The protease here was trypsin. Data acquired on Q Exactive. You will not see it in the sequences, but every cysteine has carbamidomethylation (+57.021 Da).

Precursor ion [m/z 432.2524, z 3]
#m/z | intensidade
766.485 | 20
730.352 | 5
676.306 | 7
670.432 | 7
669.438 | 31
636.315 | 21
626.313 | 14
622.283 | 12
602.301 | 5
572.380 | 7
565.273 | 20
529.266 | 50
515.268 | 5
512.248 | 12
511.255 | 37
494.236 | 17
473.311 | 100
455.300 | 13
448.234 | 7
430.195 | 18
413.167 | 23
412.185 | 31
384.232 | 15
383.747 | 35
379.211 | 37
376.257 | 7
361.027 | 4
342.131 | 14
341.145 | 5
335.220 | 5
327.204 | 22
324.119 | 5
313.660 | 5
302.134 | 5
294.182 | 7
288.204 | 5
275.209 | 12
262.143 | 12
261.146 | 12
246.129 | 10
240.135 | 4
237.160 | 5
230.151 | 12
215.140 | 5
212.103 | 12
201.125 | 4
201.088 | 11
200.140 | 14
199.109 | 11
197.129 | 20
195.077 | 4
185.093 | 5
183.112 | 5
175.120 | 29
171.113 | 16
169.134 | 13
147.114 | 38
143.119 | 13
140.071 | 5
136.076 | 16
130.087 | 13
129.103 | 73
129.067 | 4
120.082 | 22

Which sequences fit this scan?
{"QTEAVPPVPTKK": 0.99}

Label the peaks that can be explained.
473.311 is y4+ | 129.103 is y1-H2O+ | 529.266 is b5+ | 147.114 is y1+ | 511.255 is b5-H2O+ | 383.747 is y7++ | 669.438 is y6+ | 412.185 is b4-H2O+ | 413.167 is b4-NH3+ | 327.204 is internal PTK | 766.485 is y7+ | 197.129 is internal VP | 430.195 is b4+ | 171.113 is internal AV | 626.313 is b6+ | 342.131 is b3-NH3+ | 130.087 is y1-NH3+ | 169.134 is internal VP-CO | 143.119 is internal AV-CO | 455.300 is y4-H2O+ | 275.209 is y2+ | 230.151 is internal TK | 212.103 is b2-H2O+ | 199.109 is internal PT | 201.088 is internal EA | 572.380 is y5+ | 294.182 is internal VPP | 376.257 is y3+ | 237.160 is y4++ | 335.220 is y6++ | 341.145 is b3-H2O+ | 302.134 is internal TEA